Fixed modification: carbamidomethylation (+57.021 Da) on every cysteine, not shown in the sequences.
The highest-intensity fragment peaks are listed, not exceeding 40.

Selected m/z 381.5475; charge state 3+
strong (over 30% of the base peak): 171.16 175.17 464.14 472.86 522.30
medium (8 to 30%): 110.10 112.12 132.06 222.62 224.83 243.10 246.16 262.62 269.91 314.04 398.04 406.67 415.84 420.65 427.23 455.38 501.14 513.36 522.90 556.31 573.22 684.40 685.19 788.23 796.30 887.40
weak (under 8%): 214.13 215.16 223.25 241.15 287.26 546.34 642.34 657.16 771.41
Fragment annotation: y(1) +R at 175.17, y(3)^2+ +LR at 222.62, y(4) +E at 573.22, y(4)^2+ at 287.26, y(6)^2+ +QE at 415.84, y(7)^2+ +N at 472.86, y(8)^2+ +V at 522.30, y(3)-17 at 427.23, y(4)-17 at 556.31, y(5)-18 at 684.40, y(8)-18^2+ at 513.36, a(2) at 171.16, b(7)^2+ or y(6)-18^2+ at 406.67
Proposed peptide: VVNQEELRR (99%)
Modifications: none | Formula: C47H83N17O16 | Calculated monoisotopic mass: 1141.6204 Da | Matched intensity: 56% | Backbone bonds with an ion: 6 of 8

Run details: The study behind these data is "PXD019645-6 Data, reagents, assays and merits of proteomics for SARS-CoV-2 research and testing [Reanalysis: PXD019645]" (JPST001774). Cell line lysates digested to peptides, analysed on an Orbitrap Fusion Lumos; includes stable isotope labelled and PRM assays; these runs are reprocessed search results. Protease for the digest: trypsin. MS used: Orbitrap Fusion Lumos. MS2 resolution: low (0.5 m/z tolerance).